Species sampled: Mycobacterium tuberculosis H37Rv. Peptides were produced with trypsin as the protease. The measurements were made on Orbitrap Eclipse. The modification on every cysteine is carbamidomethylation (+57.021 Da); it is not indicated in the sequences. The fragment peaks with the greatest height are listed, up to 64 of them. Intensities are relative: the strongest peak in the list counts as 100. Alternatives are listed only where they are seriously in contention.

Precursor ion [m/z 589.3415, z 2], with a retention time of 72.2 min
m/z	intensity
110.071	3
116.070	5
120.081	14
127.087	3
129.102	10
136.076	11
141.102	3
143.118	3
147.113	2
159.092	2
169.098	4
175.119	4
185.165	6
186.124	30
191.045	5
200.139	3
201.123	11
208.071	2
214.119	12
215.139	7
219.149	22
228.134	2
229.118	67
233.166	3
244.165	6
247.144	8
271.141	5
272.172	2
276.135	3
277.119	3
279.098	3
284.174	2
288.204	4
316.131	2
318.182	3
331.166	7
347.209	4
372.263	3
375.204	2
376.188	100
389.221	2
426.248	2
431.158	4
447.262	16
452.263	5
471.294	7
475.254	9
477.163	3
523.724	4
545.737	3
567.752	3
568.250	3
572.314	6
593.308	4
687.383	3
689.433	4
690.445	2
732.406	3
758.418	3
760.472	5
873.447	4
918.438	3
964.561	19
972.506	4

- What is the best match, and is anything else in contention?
  NVGFAVFAKPK, firm, 99%

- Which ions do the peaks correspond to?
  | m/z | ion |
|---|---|
| 147.11 | y1 |
| 244.17 | y2 |
| 372.26 | y3 |
| 689.43 | y6 |
| 760.47 | y7 |
| 964.56 | y9 |
| 214.12 | b2 |
| 271.14 | b3 |
| 129.10 | y1-H2O |
| 186.12 | a2 |
| 120.08 | immonium F |